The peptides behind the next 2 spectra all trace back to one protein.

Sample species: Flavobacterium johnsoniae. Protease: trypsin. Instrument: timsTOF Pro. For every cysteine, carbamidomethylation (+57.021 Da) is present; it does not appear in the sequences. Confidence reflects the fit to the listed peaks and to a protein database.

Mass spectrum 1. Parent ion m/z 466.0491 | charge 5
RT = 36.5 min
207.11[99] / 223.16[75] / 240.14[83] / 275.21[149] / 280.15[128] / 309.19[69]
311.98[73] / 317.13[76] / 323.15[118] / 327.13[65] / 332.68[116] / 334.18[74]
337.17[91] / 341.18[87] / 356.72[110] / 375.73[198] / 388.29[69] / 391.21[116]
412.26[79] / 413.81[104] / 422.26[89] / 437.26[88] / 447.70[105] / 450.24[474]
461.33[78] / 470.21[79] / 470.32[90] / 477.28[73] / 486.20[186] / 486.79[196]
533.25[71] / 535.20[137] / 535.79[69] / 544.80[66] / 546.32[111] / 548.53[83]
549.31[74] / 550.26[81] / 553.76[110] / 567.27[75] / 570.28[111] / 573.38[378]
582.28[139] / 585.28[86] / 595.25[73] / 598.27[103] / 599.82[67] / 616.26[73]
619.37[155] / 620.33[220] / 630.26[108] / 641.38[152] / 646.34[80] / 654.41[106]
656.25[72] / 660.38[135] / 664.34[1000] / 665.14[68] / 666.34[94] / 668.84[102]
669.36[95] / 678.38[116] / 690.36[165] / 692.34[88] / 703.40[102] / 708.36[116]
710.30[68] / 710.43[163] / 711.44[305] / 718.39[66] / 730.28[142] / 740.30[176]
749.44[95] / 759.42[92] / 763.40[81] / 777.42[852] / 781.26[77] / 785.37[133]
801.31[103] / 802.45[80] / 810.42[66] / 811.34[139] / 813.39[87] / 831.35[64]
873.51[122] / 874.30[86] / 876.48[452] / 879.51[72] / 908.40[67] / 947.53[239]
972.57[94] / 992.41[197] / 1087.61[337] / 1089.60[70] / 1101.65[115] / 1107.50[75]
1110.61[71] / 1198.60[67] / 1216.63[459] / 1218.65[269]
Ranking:
* AQHLVDIVAYEDVYHNAIKK, 99%
Peak annotations:
664.34	b6
777.42	b7
450.24	b4
1216.63	y10
876.48	b8
573.38	y5
1087.61	y9
947.53	b9
620.33	b11^2
486.79	y8^2
690.36	y11^2
710.43	y6
275.21	y2
873.51	y7
332.68	b6^2
668.84	b12-H2O^2
972.57	y8
759.42	b7-H2O
337.17	b3
422.26	a4
437.26	y7^2
585.28	b15^3
646.34	b6-H2O
549.31	b5
1110.61	b10
535.79	y9-NH3^2
388.29	y3
1198.60	y10-H2O
599.82	y10-H2O^2

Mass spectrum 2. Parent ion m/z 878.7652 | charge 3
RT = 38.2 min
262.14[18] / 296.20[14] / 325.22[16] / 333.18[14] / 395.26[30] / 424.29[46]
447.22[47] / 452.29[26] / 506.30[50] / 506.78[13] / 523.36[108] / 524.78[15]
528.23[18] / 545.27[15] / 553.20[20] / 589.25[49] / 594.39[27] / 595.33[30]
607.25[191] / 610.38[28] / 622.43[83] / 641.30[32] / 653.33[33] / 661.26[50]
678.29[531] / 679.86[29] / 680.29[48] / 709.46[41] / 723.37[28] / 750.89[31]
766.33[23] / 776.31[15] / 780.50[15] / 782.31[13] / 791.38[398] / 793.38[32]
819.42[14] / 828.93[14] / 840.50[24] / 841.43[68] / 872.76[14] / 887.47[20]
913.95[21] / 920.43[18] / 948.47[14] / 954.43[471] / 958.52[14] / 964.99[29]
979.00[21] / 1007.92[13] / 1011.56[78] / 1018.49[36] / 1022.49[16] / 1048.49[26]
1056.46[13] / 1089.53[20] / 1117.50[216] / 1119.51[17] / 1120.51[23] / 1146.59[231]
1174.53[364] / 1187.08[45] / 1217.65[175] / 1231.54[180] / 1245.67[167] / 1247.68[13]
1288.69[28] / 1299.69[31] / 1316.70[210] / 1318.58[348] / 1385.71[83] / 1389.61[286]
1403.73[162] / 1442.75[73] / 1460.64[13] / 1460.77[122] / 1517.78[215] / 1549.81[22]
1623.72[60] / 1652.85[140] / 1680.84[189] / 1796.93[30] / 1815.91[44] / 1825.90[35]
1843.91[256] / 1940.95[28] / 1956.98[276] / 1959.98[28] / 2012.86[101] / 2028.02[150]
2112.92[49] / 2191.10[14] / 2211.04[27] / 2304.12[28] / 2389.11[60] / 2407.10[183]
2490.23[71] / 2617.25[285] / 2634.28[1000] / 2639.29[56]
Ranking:
* VKPVVVSMGNYAASGGYYIACNADK, 99%
Peak annotations:
2634.28	parent
678.29	y6
954.43	y8
791.38	y7
1174.53	y10
1318.58	y12
1389.61	y13
1956.98	b19
1843.91	b18
1117.50	y9
1517.78	b16
1316.70	b13
607.25	y5
1680.84	b17
2407.10	y23
1231.54	y11
1245.67	b12
1403.73	b14
2028.02	b20
1652.85	a17
1460.77	b15
523.36	b5
2012.86	y19
622.43	b6
1385.71	b14-H2O
1011.56	b10
1442.75	b15-H2O
2389.11	y23-H2O
1623.72	y15
661.26	y6-NH3
447.22	y4
424.29	b4
1187.08	b23^2
1815.91	a18
709.46	b7
1825.90	b18-H2O
1299.69	b13-NH3
750.89	b16-NH3^2
840.50	b8
913.95	b18-NH3^2
979.00	b19^2
262.14	y2
325.22	b3
333.18	y3
872.76	parent-H2O^3
296.20	int(PVV)
1460.64	y14
1056.46	y20^2

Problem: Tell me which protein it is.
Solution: Protease-4 (SAMN05444388_101194, A0A1M5G010).

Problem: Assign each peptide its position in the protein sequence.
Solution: AQHLVDIVAYEDVYHNAIKK (250-269), VKPVVVSMGNYAASGGYYIACNADK (371-395).

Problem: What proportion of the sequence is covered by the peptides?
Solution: Of the 585 residues in the protein, the peptides cover 45, or 8%.